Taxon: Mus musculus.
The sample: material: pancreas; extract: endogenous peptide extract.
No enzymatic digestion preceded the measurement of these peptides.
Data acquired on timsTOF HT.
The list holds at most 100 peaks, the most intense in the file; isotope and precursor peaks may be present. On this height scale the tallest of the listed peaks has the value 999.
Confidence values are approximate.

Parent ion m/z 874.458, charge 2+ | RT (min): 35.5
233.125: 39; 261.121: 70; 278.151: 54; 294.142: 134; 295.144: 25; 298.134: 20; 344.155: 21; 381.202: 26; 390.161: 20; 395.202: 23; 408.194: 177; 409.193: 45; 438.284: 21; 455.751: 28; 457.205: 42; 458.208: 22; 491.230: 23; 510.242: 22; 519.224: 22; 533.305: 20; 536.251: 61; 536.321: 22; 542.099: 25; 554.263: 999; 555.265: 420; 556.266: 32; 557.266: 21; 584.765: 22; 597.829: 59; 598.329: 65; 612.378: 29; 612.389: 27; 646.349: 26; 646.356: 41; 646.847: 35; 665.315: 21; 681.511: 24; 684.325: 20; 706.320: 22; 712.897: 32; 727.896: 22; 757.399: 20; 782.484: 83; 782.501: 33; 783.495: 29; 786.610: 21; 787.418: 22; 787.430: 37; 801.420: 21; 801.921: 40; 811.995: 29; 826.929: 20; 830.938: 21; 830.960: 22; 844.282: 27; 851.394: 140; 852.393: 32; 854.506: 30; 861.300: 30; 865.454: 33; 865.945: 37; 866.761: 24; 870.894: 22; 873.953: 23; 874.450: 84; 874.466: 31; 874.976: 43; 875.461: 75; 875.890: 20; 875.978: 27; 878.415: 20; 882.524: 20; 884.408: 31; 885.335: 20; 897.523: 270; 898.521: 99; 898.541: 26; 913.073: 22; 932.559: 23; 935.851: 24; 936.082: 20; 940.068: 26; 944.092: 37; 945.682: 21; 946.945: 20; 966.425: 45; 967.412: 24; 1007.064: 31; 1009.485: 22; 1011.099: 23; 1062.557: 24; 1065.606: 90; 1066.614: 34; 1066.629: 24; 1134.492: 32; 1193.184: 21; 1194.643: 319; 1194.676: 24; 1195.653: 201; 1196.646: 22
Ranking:
* AIGRITGLDPAEPYFQ - confident, 99%
Modifications: none
Calculated mass: 1746.8941 Da
Explained intensity: 67%
Backbone bonds with an ion: 8 of 15
From protein: Pancreatic triacylglycerol lipase (Pnlip, Q6P8U6)
Protein's organism: Mus musculus
Residues whose order the peaks leave open: A1-T6, G7-L8, P10-A11
Ion assignments:
mz,ion
294.14,y(2)
457.21,y(3)
554.26,y(4)
851.39,y(7)
966.43,y(8)
612.38,b(6)
782.48,b(8)
897.52,b(9)
1065.61,b(11)
533.31,b(11)++
1194.64,b(12)
597.83,b(12)++
646.36,b(13)++
727.90,b(14)++
801.42,b(15)++
536.25,y(4)-H2O
865.45,parent-H2O++
874.45,parent++
408.19,internal-PYF
295.14,y(2) 13C
409.19,internal-PYF 13C
458.21,y(3) 13C
555.27,y(4) 13C
556.27,y(4) 13C2
557.27,y(4) 13C3
598.33,b(12)++ 13C
783.50,b(8) 13C
801.92,b(15)++ 13C
852.39,y(7) 13C
898.52,b(9) 13C
1066.61,b(11) 13C
1195.65,b(12) 13C